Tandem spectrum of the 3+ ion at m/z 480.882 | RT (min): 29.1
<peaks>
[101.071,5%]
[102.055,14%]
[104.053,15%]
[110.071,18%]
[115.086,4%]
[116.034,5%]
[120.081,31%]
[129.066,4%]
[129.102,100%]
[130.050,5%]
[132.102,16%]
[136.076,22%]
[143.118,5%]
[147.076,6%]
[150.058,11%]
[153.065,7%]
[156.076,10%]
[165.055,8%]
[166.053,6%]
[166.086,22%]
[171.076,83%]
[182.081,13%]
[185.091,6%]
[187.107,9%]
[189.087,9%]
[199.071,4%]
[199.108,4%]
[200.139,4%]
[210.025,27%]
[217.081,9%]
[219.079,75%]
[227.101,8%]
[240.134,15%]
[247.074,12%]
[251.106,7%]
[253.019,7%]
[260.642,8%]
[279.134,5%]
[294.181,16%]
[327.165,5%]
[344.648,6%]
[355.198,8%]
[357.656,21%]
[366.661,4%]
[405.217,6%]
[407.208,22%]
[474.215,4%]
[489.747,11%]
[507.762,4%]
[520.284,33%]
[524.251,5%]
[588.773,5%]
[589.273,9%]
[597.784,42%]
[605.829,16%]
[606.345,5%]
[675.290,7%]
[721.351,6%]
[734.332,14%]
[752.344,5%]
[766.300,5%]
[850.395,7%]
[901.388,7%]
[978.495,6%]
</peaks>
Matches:
1) DMSEKENSPEKF [0.99]
PTMs: none
Formula: C60H93N15O24S
Calculated monoisotopic mass: 1439.6239 Da
Bond coverage: 7 of 11
Organism: Homo sapiens
Fragment ions:
| m/z | ion |
|---|---|
| 219.079 | a2 |
| 597.784 | y10^2 |
| 120.081 | imm. F |
| 166.086 | y1 |
| 294.181 | y2 |
| 104.053 | imm. M |
| 102.055 | imm. E |
| 247.074 | b2 |
| 489.747 | y8^2 |
| 589.273 | y10-NH3^2 |
| 355.198 | int. PEK |
| 260.642 | y4^2 |
| 850.395 | y7 |
| 978.495 | y8 |
| 721.351 | y6 |
| 588.773 | y10-H2O^2 |
| 474.215 | int. SEKE |

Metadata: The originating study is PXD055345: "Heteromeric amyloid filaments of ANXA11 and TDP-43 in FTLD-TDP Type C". Sample origin: Homo sapiens. The protease used was chymotrypsin. Acquisition details: instrument Q Exactive Plus, fragmentation HCD.